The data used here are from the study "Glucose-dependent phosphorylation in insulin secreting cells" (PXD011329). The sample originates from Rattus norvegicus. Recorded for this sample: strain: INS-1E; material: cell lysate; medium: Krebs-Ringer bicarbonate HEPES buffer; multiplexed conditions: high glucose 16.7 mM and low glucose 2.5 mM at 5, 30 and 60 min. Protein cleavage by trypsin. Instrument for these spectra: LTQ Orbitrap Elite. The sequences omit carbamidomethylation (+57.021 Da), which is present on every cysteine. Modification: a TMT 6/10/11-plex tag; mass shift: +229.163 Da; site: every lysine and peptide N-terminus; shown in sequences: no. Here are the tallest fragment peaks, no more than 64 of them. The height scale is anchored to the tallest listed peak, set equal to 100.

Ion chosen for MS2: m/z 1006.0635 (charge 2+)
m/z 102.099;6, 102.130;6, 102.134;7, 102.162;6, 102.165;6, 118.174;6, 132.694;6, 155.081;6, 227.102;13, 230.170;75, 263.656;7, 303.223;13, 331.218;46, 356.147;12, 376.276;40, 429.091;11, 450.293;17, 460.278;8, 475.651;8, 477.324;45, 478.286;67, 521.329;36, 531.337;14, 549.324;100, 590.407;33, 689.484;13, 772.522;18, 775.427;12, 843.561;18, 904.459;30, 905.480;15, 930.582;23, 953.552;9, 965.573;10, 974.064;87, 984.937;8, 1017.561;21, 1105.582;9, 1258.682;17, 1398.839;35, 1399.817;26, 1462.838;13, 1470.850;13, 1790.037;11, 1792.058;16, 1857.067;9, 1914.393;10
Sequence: TFAPEEISAM(ox)VLTK 99%
Theoretical neutral mass: 2010.1113 Da | Precursor mass error: +0.6 ppm | Bonds covered: 9 of 13 | Order not shown by the fragments: P4-E5, I7-M10
Peak annotations:
m/z 102.099;6 "unknown", 102.130;6 "unknown", 102.134;7 "unknown", 102.162;6 "unknown", 102.165;6 "unknown", 118.174;6 "unknown", 132.694;6 "unknown", 155.081;6 "unknown", 227.102;13 "PE internal", 230.170;75 "tag ion", 263.656;7 "unknown", 303.223;13 "a1", 331.218;46 "b1", 356.147;12 "PEE internal", 376.276;40 "y1", 429.091;11 "unknown", 450.293;17 "a2", 460.278;8 "b2-18", 475.651;8 "unknown", 477.324;45 "y2", 478.286;67 "b2", 521.329;36 "a3", 531.337;14 "unknown", 549.324;100 "b3", 590.407;33 "y3", 689.484;13 "y4", 772.522;18 "unknown", 775.427;12 "b5", 843.561;18 "unknown", 904.459;30 "b6", 905.480;15 "unknown", 930.582;23 "y7-64", 953.552;9 "unknown", 965.573;10 "unknown", 974.064;87 "prec-64(2+)", 984.937;8 "unknown", 1017.561;21 "unknown", 1105.582;9 "unknown", 1258.682;17 "unknown", 1398.839;35 "unknown", 1399.817;26 "unknown", 1462.838;13 "unknown", 1470.850;13 "unknown", 1790.037;11 "unknown", 1792.058;16 "unknown", 1857.067;9 "unknown", 1914.393;10 "unknown"